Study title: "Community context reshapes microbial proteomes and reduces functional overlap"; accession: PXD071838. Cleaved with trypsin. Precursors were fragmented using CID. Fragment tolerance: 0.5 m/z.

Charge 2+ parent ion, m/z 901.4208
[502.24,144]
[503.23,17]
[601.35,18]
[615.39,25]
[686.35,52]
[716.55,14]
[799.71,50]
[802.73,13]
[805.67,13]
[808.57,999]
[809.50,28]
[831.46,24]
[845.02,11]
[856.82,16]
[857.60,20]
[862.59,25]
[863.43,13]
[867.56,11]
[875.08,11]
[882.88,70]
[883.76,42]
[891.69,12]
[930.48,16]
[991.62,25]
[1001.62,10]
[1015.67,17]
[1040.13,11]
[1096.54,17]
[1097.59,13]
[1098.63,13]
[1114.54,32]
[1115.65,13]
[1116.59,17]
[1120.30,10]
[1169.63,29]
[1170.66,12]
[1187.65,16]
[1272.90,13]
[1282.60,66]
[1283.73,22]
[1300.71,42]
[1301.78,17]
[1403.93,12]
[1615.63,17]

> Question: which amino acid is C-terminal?
Lysine, written K.

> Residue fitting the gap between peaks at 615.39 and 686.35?
Observed difference: 70.96. Matching residue: alanine (A). Residue mass: 71.04.

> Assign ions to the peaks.
502.24: y4; 615.39: y5 +L; 686.35: y6 +A; 808.57: y15^2+; 1300.71: b13; 1169.63: b12-18; 1282.60: b13-18; 503.23: y4 M+1; 1170.66: b12-18 M+1; 1283.73: b13-18 M+1; 1301.78: b13 M+1

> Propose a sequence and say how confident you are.
SVPDGSEDDTIALPEEK, high

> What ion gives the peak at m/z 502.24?
Peak at m/z 502.24, assigned y4: the last 4 residues (PEEK), charge 1+.

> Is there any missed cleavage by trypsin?
It has none.

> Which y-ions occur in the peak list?
y4, y5, y6 and y15.

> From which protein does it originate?
Uncharacterized protein (SAMN02745229_03863, A0A1M6F7G9, Butyrivibrio fibrisolvens), residues 96 to 112.